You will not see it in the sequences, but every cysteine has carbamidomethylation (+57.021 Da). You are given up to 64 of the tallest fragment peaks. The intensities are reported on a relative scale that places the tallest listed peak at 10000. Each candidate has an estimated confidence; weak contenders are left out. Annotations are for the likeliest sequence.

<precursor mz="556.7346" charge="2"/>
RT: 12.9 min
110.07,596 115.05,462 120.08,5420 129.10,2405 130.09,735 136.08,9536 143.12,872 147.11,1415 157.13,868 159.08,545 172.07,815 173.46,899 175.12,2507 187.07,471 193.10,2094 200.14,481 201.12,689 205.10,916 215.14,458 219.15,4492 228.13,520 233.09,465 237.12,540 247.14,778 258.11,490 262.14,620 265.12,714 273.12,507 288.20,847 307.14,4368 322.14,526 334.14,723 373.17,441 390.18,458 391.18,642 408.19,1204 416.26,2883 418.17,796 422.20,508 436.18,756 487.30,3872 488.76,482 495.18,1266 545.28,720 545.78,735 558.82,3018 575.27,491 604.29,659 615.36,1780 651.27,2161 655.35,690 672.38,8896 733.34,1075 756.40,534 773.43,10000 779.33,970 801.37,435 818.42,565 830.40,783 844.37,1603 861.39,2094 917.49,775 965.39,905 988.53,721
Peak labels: {"Imm-F": 120.08, "y1": 175.12, "y5": 651.27, "y3": 495.18, "y6": 779.33, "b2": 205.10, "y8": 965.39, "b3": 334.14}
Best candidate: FGEQGVCCR [99%]
Monoisotopic mass: 1111.4539 Da
Precursor mass error: +0.7 ppm
Explained intensity: 15%
Neutral mass: 1111.455 Da
Order not shown by the fragments: G5-V6

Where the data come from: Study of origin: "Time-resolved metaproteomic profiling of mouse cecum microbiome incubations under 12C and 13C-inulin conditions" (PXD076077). The peptides come from proteins digested with trypsin. Recorded with HCD fragmentation (instrument: Orbitrap Fusion).